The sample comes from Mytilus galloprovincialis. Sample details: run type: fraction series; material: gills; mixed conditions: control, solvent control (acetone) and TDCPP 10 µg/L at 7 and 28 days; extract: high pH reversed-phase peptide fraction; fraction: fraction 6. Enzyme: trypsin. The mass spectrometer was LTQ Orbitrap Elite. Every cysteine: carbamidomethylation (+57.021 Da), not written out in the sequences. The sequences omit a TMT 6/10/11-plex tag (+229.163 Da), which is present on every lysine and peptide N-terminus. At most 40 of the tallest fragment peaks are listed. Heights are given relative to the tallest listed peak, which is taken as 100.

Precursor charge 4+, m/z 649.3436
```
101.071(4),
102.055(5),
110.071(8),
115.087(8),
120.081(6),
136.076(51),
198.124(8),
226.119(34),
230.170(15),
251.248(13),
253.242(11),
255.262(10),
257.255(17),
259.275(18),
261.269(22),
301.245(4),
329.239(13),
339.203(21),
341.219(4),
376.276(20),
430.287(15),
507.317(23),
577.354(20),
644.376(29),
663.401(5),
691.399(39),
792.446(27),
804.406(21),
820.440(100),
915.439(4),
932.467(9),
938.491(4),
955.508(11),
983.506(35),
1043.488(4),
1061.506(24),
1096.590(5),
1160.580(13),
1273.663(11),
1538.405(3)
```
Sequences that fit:
#1 VTFNEYLPQLVEQCHMK	99%
Modifications: only the fixed ones; Formula: C111[13C]8H186N26[15N]2O32S2; Monoisotopic mass: 2593.3438 Da; Precursor mass error: +0.6 ppm; Explained intensity: 84%; Species: Mytilus galloprovincialis; Measured neutral mass: 2593.345 Da
Assigned peaks: 101.071 Q immonium | 102.055 E immonium | 110.071 H immonium | 120.081 F immonium | 136.076 Y immonium | 198.124 internal PQ-CO | 226.119 internal PQ | 230.170 cleaved tag | 301.245 a1 | 329.239 b1 | 339.203 internal LPQ | 341.219 internal QLV | 376.276 y1 | 430.287 b2 | 507.317 y2 | 577.354 b3 | 644.376 y3 | 663.401 a4 | 691.399 b4 | 792.446 a5 | 804.406 y4 | 820.440 b5 | 915.439 y5-NH3 | 932.467 y5 | 955.508 a6 | 983.506 b6 | 1061.506 y6 | 1096.590 b7 | 1160.580 y7 | 1273.663 y8